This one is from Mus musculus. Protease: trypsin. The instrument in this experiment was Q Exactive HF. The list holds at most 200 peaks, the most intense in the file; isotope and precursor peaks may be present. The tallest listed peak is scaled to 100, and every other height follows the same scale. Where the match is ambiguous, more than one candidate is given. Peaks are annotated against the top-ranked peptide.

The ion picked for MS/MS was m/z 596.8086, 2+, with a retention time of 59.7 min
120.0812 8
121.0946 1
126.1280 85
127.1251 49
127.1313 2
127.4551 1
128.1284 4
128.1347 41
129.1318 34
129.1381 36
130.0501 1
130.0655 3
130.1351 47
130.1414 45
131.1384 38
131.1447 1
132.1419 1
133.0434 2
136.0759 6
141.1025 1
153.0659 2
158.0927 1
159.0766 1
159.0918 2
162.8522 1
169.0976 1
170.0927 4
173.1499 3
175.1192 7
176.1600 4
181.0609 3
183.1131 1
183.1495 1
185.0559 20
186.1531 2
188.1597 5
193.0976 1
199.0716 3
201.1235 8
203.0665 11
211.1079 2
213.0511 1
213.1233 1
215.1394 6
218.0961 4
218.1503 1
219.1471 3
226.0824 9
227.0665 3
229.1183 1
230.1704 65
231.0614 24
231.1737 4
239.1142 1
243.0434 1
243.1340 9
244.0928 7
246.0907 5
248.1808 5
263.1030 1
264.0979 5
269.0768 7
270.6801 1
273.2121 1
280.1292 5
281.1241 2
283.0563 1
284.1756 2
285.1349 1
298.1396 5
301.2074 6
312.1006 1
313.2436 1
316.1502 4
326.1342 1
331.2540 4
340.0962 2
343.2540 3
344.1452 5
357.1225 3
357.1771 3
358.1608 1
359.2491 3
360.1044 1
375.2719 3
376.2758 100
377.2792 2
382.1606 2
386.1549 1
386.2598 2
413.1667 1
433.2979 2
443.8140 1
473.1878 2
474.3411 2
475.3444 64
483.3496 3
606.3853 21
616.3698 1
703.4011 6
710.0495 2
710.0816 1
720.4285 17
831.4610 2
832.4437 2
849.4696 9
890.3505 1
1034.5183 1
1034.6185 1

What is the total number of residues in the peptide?
Residue count: 8.

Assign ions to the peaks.
376.28 is y1 +K(tmt), 475.34 is y2 +V, 606.39 is y3 +M, 720.43 is y4 +N, 849.47 is y5 +E, 231.06 is b2 +DD, 344.15 is b3 +I, 473.19 is b4 +E, 359.25 is y1-NH3, 703.40 is y4-NH3, 831.46 is y5-H2O, 832.44 is y5-NH3, 213.05 is b2-H2O, 326.13 is b3-H2O, 203.07 is a2, 316.15 is a3, 201.12 is internal DI-CO, 215.14 is internal IE-CO, 218.10 is internal NM-CO, 226.08 is internal EN-H2O, 229.12 is internal DI, 243.13 is internal IE, 244.09 is internal EN, 246.09 is internal NM, 357.18 is internal IEN, 358.16 is internal DIE, 230.17 is whole tag, 126.13 is reporter, 127.13 is reporter, 127.13 is reporter, 128.13 is reporter, 128.13 is reporter, 129.13 is reporter, 129.14 is reporter, 130.14 is reporter, 130.14 is reporter, 131.14 is reporter, 131.14 is reporter, 132.14 is reporter+i, 231.17 is whole tag+i, 377.28 is y1+i

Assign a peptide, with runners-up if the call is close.
DDIENMVK(tmt)
Match probability: 99%

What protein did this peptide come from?
Stress-70 protein, mitochondrial (Hspa9, P38647), residues 556 to 563.

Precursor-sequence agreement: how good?
Expected m/z 596.8077; deviation +1.5 ppm.